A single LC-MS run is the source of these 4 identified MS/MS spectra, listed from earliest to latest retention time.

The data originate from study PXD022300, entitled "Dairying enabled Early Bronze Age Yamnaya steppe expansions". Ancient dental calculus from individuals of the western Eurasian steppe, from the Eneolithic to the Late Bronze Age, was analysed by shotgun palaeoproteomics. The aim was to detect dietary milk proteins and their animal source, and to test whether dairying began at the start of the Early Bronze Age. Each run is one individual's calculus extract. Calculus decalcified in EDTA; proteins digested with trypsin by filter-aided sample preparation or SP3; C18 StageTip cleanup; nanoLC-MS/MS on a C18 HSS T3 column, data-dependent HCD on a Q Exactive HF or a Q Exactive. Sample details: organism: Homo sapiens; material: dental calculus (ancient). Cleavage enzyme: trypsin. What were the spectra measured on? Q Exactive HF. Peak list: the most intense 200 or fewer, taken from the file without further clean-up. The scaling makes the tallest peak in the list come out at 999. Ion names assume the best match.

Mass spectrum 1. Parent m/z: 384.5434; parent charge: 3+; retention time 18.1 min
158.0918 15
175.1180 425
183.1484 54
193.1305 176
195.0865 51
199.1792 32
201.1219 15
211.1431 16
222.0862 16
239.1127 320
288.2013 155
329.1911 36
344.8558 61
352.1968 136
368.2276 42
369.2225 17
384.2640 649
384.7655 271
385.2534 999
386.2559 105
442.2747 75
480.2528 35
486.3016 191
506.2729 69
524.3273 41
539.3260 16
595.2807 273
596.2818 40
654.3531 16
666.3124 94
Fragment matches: 158.0918 -> y1-NH3, 175.1180 -> y1, 183.1484 -> internal PI-CO, 193.1305 -> y3^2+, 211.1431 -> internal PI, 239.1127 -> b2, 288.2013 -> y2, 352.1968 -> b3, 368.2276 -> y3-NH3, 480.2528 -> b4, 486.3016 -> y4, 539.3260 -> y5-H2O, 595.2807 -> b5, 596.2818 -> b5 isotope, 654.3531 -> y6-H2O, 666.3124 -> b6
Call: THLQDATPIR - 0.99

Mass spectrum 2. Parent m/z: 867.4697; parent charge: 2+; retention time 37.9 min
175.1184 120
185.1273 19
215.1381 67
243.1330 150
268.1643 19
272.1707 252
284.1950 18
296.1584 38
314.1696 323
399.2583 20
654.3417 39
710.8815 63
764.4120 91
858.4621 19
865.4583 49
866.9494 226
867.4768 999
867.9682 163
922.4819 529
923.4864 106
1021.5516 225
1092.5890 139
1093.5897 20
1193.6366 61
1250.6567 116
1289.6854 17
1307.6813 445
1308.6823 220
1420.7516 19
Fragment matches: 175.1184 -> y1, 185.1273 -> internal LA, 215.1381 -> a2, 243.1330 -> b2, 272.1707 -> y2, 296.1584 -> b3-H2O, 314.1696 -> b3, 654.3417 -> y14^2+, 710.8815 -> y15^2+, 764.4120 -> y7, 858.4621 -> parent-H2O^2+, 865.4583 -> y8, 922.4819 -> y9, 923.4864 -> y9 isotope, 1021.5516 -> y10, 1092.5890 -> y11, 1093.5897 -> y11 isotope, 1193.6366 -> y12, 1250.6567 -> y13, 1307.6813 -> y14, 1308.6823 -> y14 isotope, 1420.7516 -> y15
Call: ELAIGGTAVGTGLNAHPR - 0.99

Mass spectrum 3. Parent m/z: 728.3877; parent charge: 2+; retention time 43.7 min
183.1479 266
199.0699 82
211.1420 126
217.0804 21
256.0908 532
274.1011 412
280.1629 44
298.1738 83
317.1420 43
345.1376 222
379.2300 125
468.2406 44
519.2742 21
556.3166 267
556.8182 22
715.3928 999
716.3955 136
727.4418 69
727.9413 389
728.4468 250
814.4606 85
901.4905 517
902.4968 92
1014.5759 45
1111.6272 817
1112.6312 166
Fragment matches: 183.1479 -> internal PI-CO, 199.0699 -> b2-H2O, 211.1420 -> internal PI, 217.0804 -> b2, 256.0908 -> b3-H2O, 274.1011 -> b3, 280.1629 -> internal PIS-H2O, 298.1738 -> internal PIS, 317.1420 -> a4, 345.1376 -> b4, 468.2406 -> internal PVGDV, 519.2742 -> y5, 556.3166 -> y11^2+, 556.8182 -> y11^2+ isotope, 715.3928 -> y7, 716.3955 -> y7 isotope, 814.4606 -> y8, 901.4905 -> y9, 902.4968 -> y9 isotope, 1014.5759 -> y10, 1111.6272 -> y11, 1112.6312 -> y11 isotope
Call: DTGAPISVPVGDVTK - 0.99

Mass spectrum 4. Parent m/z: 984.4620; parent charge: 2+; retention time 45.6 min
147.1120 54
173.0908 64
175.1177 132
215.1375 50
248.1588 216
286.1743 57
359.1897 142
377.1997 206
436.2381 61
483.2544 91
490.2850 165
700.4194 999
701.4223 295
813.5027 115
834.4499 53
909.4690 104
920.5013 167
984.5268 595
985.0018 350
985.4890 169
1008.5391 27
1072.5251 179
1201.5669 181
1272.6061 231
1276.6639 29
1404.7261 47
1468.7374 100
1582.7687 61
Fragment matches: 147.1120 -> y1, 173.0908 -> internal TA, 248.1588 -> y2, 286.1743 -> internal TAL, 359.1897 -> y3-H2O, 377.1997 -> y3, 490.2850 -> y4, 700.4194 -> y6, 701.4223 -> y6 isotope, 813.5027 -> y7, 1276.6639 -> y12
Call: LSDDM[Oxidation]GGGSM[Oxidation]TALPIIETK - 0.90